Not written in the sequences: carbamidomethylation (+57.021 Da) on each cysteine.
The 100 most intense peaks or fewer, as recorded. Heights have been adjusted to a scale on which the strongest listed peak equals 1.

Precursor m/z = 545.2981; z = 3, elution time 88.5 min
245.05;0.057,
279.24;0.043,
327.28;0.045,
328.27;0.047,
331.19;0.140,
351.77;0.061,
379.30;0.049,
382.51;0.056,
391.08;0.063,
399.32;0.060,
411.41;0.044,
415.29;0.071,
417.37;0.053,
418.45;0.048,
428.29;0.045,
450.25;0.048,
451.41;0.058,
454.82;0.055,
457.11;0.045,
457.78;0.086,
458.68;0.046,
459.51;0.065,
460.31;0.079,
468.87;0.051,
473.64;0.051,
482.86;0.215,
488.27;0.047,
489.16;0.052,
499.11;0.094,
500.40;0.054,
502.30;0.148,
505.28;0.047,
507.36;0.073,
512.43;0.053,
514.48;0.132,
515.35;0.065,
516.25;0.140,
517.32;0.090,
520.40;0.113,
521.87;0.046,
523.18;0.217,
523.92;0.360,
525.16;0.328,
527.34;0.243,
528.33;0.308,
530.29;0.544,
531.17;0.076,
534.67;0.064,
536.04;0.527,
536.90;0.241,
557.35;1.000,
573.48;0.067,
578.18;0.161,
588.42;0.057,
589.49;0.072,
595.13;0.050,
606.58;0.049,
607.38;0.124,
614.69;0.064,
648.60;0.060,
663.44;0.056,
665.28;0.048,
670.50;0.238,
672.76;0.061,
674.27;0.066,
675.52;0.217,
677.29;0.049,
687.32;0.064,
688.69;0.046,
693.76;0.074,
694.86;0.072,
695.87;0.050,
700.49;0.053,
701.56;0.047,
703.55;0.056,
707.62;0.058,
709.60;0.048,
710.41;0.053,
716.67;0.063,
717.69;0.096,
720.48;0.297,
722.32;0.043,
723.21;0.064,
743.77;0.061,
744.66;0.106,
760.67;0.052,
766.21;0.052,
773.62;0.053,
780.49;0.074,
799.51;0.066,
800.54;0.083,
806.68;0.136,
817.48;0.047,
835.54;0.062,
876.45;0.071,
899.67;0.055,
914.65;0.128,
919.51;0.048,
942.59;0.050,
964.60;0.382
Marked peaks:
y4: 460.31
y5: 557.35
y6: 670.50
y7: 799.51
y8: 914.65
y8 2+: 457.78
y9 2+: 514.48
b4: 520.40
b6: 720.48
b7: 835.54
b8: 964.60
b8 2+: 482.86
b13 2+: 744.66
b4-H2O: 502.30
b9-H2O 2+: 530.29
b5 or y11 2+: 607.38
Peptide call: RTYVSIDEIPDVVK
Certainty: 0.99
PTMs: none | Theoretical neutral mass: 1632.8723 Da | Source protein: Penicillin-binding protein 1A/1B (ponA, P39793) | Location: 95-108 | Protein's organism: Bacillus subtilis | Measured neutral mass: 1632.872 Da

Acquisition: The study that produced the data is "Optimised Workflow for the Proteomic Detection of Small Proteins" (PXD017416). Organism: Bacillus subtilis subsp. subtilis str. 168. Sample conditions: strain: 168 trp+; material: cells; extract: Lys-C digest; method: LTQ Orbitrap Elite, CID. Fragmentation method: CID. The fragment scans are low resolution (about ±0.5 m/z).